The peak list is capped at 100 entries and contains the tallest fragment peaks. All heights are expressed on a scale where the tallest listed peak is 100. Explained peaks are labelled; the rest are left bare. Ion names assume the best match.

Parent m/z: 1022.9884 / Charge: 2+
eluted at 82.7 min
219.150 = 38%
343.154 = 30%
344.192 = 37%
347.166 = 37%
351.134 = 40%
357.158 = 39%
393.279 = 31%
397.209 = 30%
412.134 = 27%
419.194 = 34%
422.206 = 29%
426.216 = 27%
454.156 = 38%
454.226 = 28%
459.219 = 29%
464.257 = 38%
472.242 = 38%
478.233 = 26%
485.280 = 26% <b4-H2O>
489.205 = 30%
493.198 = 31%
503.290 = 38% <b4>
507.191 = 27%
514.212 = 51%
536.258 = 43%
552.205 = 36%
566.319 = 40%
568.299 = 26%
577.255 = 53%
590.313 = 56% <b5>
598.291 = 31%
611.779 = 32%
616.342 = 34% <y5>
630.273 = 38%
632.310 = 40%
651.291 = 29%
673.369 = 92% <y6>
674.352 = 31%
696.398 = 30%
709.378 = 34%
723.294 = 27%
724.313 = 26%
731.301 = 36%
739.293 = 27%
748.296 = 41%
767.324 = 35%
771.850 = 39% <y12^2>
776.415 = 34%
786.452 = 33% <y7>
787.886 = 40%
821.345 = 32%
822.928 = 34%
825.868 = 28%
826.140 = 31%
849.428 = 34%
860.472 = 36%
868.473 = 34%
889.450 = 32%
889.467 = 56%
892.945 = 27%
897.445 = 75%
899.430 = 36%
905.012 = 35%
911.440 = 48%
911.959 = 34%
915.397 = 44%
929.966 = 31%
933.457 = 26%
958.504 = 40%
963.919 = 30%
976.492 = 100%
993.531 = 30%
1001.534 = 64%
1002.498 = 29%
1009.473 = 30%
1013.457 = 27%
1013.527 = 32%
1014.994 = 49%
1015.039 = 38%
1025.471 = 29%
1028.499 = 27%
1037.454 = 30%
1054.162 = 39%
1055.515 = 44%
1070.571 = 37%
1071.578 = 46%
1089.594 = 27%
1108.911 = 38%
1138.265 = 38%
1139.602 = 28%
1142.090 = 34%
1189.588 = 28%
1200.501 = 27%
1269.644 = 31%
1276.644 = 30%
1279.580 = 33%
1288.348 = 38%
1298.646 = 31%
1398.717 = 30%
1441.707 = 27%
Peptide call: ELFLSC[Carbamidomethyl]YWC[Carbamidomethyl]LGC[Carbamidomethyl]PVLK
Assignment confidence: very likely
Modified residues: carbamidomethylation on C6, carbamidomethylation on C9 and carbamidomethylation on C12 | Theoretical neutral mass: 2043.9620 Da | Precursor error: +0.1 ppm | Cleavages seen: 5 of 15 | Species: Homo sapiens | Residues whose order the peaks leave open: E1-L4, C6-C9, C12-K16

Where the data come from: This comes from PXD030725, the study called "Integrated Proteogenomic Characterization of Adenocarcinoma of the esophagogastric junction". Derived from Homo sapiens. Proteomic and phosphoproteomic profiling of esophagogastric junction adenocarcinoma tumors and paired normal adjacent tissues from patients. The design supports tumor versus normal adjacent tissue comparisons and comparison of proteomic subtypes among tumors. Tissue ground under liquid nitrogen, lysed, TCA precipitated, trypsin digested; phosphopeptides enriched by IMAC; nanoElute reversed-phase gradient, timsTOF Pro in PASEF mode. The sample was digested using trypsin.